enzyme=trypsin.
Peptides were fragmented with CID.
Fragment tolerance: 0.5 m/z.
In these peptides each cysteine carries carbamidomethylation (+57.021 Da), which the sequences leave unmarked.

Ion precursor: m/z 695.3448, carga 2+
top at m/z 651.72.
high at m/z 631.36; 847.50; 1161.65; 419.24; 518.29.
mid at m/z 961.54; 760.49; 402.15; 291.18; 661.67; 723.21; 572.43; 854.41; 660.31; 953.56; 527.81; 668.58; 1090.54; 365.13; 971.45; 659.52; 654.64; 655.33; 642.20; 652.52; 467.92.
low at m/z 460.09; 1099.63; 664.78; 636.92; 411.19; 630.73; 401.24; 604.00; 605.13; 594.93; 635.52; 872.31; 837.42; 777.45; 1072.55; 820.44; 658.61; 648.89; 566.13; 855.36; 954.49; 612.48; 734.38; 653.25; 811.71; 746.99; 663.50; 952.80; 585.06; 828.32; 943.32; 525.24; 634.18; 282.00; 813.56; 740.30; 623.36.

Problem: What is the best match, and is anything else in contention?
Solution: EVAT[Formyl]NSELVQSGK - 0.90

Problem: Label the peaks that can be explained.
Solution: 291.18 = y3; 419.24 = y4; 518.29 = y5; 631.36 = y6; 760.49 = y7; 847.50 = y8; 961.54 = y9; 1090.54 = y10; 1161.65 = y11; 872.31 = b8; 971.45 = b9; 1099.63 = b10; 402.15 = y4-NH3; 1072.55 = y10-H2O; 572.43 = y11-H2O 2+; 411.19 = b4-H2O; 525.24 = b5-H2O; 854.41 = b8-H2O; 953.56 = b9-H2O; 401.24 = a4 or y4-H2O

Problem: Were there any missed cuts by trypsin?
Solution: No missed cleavages.

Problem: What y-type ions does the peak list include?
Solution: y3, y4, y5, y6, y7, y8, y9, y10 and y11.

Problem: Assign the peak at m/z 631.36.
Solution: At m/z 631.36 the ion is y6, which denotes the last 6 residues (LVQSGK), charge 1+.

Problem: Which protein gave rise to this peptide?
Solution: Keratin, type I cytoskeletal 14 (Krt14, Q61781, Mus musculus), residues 322 to 334; it is shared, with other genes numbering 5.